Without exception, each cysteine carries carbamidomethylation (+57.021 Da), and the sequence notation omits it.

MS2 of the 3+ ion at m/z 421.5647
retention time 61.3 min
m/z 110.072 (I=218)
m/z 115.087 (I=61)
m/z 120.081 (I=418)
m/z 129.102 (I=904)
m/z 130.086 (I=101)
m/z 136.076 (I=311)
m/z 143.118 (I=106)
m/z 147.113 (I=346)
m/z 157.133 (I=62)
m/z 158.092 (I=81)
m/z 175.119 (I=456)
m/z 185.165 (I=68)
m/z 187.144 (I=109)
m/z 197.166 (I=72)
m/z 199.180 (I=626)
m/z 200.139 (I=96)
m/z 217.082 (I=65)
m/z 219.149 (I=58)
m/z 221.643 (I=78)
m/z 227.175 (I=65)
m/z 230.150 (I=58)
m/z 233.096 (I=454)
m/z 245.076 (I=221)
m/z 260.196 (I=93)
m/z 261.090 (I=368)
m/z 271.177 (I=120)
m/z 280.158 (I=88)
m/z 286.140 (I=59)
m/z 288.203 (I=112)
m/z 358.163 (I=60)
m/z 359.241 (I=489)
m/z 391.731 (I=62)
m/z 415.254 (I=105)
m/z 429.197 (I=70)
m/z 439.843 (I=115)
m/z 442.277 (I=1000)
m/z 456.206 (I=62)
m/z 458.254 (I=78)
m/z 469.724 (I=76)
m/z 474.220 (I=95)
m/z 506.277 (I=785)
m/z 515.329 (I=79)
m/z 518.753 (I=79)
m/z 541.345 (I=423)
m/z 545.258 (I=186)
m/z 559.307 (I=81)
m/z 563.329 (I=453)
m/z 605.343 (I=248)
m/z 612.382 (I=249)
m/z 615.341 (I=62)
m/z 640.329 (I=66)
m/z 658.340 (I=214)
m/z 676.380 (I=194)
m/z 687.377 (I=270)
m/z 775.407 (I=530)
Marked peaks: y1 +R = 175.119; y2 +L = 288.203; y3 +A = 359.241; y4 +M[Oxidation] = 506.277; y5 +V = 605.343; y6 +A = 676.380; b2 +TK = 230.150; b4 +DE = 474.220; b6 +IA = 658.340; y1-NH3 = 158.092; y2-NH3 = 271.177; y4-CH4SO = 442.277; y5-CH4SO = 541.345; y6-CH4SO = 612.382; b4-H2O = 456.206; b6-H2O = 640.329; internal-DEI = 358.163; internal-DEIA = 429.197
Match: TKDEIAVM[Oxidation]ALR (99%)
Mods: oxidation on M8
Calculated mass: 1261.6700 Da
Error: +1.8 ppm
Share of listed intensity explained: 40%
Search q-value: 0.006
Neutral mass: 1261.672 Da

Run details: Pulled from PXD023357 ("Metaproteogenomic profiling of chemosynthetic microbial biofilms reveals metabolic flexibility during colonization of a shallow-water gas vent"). Protease used: trypsin.